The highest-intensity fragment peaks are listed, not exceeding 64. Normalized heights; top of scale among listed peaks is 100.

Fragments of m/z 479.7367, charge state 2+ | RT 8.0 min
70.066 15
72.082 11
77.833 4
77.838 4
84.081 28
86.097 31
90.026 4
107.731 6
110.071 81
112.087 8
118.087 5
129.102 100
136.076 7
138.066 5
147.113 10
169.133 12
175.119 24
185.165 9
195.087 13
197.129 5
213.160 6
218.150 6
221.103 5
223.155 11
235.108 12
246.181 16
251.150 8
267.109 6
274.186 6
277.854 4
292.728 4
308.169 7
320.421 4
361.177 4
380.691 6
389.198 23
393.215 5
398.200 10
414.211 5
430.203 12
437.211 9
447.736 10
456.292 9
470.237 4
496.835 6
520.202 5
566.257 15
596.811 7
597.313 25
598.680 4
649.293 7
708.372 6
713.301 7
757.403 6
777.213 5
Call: HGLEEM(+15.99)KV (99%)
Formula: C40H67N11O14S
Intensity explained: 37%
Cleavages seen: 6 of 7
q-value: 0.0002
Protein match: Translationally-controlled tumor protein homolog (ASPBRDRAFT_39679, A0A1L9USD1)
Position in protein: 172-179
Precursor neutral mass: 957.459 Da
Stretches of unproven order: H1-G2
Interpreted peaks:
72.08 imm. V
84.08 imm. K-NH3
86.10 imm. L/I
110.07 imm. H
118.09 y1
195.09 b2
246.18 y2
308.17 b3
393.22 y3
437.21 b4
447.74 p-CH4SO++
566.26 b5
649.29 b6-CH4SO
713.30 b6
757.40 y7-CH4SO

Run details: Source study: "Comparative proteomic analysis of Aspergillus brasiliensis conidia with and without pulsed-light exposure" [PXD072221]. The sample originates from Aspergillus brasiliensis CBS 101740. Proteolysis: trypsin. The peptides were measured on Q Exactive HF.